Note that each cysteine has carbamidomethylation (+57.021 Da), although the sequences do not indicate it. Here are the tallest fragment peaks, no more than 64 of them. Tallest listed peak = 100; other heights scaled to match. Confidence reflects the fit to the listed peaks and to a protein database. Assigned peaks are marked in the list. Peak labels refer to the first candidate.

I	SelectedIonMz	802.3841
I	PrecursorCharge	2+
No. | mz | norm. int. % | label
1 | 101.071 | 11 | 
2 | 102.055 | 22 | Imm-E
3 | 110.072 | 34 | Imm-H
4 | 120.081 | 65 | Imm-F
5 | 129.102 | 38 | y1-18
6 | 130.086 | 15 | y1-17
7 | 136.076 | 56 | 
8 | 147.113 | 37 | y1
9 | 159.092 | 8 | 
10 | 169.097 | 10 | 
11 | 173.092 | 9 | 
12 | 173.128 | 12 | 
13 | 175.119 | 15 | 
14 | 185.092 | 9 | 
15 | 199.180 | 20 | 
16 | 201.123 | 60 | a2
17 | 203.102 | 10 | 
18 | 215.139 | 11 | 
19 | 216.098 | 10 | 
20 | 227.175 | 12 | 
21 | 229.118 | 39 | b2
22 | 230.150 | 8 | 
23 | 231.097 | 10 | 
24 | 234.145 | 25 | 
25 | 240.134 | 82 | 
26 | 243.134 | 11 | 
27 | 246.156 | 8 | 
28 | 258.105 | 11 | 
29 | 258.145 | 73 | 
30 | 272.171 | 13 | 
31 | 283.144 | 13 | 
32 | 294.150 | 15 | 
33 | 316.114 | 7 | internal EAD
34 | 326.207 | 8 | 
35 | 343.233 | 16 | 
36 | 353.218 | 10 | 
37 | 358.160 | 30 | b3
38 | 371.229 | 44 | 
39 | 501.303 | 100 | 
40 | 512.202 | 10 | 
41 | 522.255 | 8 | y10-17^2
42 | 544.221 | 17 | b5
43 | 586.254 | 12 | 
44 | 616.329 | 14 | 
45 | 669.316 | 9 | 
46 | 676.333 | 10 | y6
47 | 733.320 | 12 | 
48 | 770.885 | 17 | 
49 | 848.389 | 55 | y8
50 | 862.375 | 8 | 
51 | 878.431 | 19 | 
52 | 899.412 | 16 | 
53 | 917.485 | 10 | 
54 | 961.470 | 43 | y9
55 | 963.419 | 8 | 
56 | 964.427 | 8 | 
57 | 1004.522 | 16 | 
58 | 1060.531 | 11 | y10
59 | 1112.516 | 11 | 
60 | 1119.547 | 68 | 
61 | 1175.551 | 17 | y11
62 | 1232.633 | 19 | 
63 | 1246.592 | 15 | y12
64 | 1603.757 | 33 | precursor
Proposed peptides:
* DLEADVIGDTSGHFK (99%)
PTMs: none | Backbone bonds with an ion: 8 of 14 | Order taken from the database: D1-L2, G8-D9, T10-F14

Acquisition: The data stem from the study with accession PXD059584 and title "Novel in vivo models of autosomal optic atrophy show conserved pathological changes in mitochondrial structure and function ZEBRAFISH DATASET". Species: Danio rerio. Sample details: material: larval heads. Proteolysis was carried out with trypsin. Measurements were performed with Q Exactive as the instrument. Note that fragments of known charge are reported as if singly charged.